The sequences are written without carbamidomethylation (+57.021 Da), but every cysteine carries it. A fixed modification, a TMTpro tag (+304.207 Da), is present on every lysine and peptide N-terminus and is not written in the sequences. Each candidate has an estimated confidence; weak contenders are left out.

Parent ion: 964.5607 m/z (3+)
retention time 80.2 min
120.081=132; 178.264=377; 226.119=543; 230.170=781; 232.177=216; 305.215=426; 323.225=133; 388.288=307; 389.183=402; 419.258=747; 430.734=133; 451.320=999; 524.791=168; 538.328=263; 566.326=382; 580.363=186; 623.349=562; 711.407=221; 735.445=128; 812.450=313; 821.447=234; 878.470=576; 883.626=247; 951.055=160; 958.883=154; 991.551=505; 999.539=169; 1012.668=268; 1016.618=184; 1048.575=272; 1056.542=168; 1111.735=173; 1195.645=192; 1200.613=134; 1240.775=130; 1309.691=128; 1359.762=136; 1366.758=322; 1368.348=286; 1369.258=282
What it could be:
1. NFGPTGIGFGGLTQQ(deam)VEKK | moderate
2. NFGPTGIGFGGLTQQVEKK picked at isotope +1 | very low
A deamidated peptide is hard to tell from a heavier isotope of the unmodified one.
Protein: Cysteine and glycine-rich protein 3 (Csrp3, P50462) | Protein's organism: Mus musculus | Neutral mass: 2890.660 Da
Ions assigned for the leading candidate: [(451.320, "y1"), (883.626, "y2"), (1012.668, "y3"), (1111.735, "y4"), (1240.775, "y5"), (735.445, "y7++"), (951.055, "y12++"), (419.258, "b1"), (566.326, "b2"), (623.349, "b3"), (821.447, "b5"), (878.470, "b6"), (991.551, "b7"), (1048.575, "b8"), (1195.645, "b9"), (1309.691, "b11"), (538.328, "a2"), (958.883, "precursor-NH3+++"), (120.081, "F immonium"), (305.215, "intact tag")]

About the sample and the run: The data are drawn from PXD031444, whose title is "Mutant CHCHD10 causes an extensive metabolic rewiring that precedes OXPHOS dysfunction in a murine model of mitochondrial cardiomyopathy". Sample: Mus musculus. Digestion: trypsin. Measured on Orbitrap Fusion Lumos (HCD).